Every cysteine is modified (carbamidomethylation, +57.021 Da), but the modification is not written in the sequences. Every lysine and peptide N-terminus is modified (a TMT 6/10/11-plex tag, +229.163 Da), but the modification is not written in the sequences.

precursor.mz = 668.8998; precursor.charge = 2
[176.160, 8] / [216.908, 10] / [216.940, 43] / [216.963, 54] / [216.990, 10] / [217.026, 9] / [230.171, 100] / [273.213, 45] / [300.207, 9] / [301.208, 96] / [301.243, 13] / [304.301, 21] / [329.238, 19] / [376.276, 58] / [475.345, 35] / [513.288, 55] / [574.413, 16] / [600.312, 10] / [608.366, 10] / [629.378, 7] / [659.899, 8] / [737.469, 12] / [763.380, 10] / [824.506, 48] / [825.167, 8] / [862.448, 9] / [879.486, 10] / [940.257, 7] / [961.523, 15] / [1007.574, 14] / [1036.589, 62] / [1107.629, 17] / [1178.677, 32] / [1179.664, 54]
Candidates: {"APDSYVVK": 0.99}
Modifications: only the fixed ones
Molecular formula: C56[13C]8H103N11[15N]2O17
Monoisotopic mass: 1335.7804 Da
Precursor mass error: +3.5 ppm
Intensity explained: 62%
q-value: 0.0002
Source protein: ATP-dependent RNA helicase DDX1 (Ddx1, Q641Y8)
Protein positions: 261-268
Protein's organism: Rattus norvegicus
Neutral mass: 1335.785 Da
Order not fixed by the main ion series: P2-D3
What each peak is:
m/z 230.171: whole tag
m/z 273.213: a1
m/z 301.208: b1
m/z 376.276: y1
m/z 475.345: y2
m/z 513.288: b3
m/z 574.413: y3
m/z 600.312: b4
m/z 659.899: parent-H2O(2+)
m/z 737.469: y4
m/z 763.380: b5
m/z 824.506: y5
m/z 862.448: b6
m/z 961.523: b7
m/z 1036.589: y7

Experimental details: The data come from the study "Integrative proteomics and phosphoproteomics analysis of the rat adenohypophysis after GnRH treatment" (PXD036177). Source organism: Rattus norvegicus. Recorded for this sample: material: adenohypophysis; multiplexed conditions: negative control and GnRH (gonadorelin) treated. For digestion, trypsin was used. Instrument: Q Exactive HF; fragmentation: HCD.